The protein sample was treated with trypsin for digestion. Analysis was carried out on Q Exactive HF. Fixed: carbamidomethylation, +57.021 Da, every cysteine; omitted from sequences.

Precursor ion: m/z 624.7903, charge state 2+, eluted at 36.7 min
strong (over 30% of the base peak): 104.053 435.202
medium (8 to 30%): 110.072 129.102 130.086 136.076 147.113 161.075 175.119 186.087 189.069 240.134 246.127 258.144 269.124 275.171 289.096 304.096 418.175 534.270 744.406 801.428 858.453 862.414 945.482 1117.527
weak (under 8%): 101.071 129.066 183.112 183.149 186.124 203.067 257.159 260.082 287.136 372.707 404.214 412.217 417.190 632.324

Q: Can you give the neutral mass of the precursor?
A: Mass (neutral) 1247.566 Da, computed as (m/z − 1.00728) × 2.

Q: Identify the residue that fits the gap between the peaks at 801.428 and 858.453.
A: Delta = 57.025; match: glycine (G) (residue mass 57.021).

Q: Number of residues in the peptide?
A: It has 12 residues.

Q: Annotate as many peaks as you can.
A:
y1: 147.113
y2: 275.171
y3: 435.202
y4: 534.270
y6: 744.406
y6++: 372.707
y7: 801.428
y8: 858.453
y9: 945.482
y11: 1117.527
b2: 189.069
b3: 304.096
y1-H2O: 129.102
y1-NH3: 130.086
y2-H2O: 257.159
y2-NH3: 258.144
y3-H2O: 417.190
y3-NH3: 418.175
a2: 161.075
internal DS: 203.067
internal CQ: 289.096
imm Q: 101.071
imm M: 104.053

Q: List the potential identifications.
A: MGDSGGPLVCQK, almost certain

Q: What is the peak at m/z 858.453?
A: mz=858.453; ion=y8; description=the last 8 residues (GGPLVCQK), charge 1+

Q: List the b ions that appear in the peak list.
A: b2 and b3.

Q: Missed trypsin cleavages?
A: No missed sites.